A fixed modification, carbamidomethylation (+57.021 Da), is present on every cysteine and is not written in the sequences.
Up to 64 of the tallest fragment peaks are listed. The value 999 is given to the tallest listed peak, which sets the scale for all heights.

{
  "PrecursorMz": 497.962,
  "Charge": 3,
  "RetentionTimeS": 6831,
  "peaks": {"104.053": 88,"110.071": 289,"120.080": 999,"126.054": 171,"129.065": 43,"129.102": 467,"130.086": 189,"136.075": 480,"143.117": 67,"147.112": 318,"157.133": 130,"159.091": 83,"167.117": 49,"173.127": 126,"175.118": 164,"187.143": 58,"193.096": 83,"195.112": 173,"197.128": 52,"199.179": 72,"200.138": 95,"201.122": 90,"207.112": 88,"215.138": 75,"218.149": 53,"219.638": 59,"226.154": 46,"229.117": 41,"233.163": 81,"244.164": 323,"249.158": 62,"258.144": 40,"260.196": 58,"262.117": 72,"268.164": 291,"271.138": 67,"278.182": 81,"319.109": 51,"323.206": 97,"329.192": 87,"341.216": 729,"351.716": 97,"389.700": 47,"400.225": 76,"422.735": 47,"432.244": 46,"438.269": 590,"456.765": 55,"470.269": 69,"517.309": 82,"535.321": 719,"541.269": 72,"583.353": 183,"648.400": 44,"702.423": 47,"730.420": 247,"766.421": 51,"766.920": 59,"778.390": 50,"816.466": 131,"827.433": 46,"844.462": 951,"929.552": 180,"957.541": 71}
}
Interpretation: ALRELFNIPPPPK
Match confidence: 0.99
Calculated mass: 1490.8609 Da
Share of listed intensity explained: 68%
Bonds covered: 9 of 12
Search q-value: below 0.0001
Source protein: Proteoglycan 4-like (LOC115566136, A0A671XEP0)
Species: Sparus aurata
Peaks accounted for: 120.080 immonium F | 129.102 y1-H2O | 130.086 y1-NH3 | 147.112 y1 | 157.133 a2 | 167.117 b2-H2O | 195.112 int PP | 219.638 y4++ | 226.154 y2-H2O | 244.164 y2 | 262.117 int FN | 268.164 y5++ | 323.206 y3-H2O | 341.216 y3 | 422.735 b7++ | 438.269 y4 | 470.269 b4 | 535.321 y5 | 583.353 b5 | 648.400 y6 | 702.423 a6 | 730.420 b6 | 816.466 a7 | 827.433 b7-NH3 | 844.462 b7 | 929.552 a8 | 957.541 b8

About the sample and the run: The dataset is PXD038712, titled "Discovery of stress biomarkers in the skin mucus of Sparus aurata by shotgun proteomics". This sample is of Sparus aurata origin. Sample conditions: material: skin mucus; treatment: hypoxia. Proteolysis was carried out with trypsin. Instrument = Q Exactive.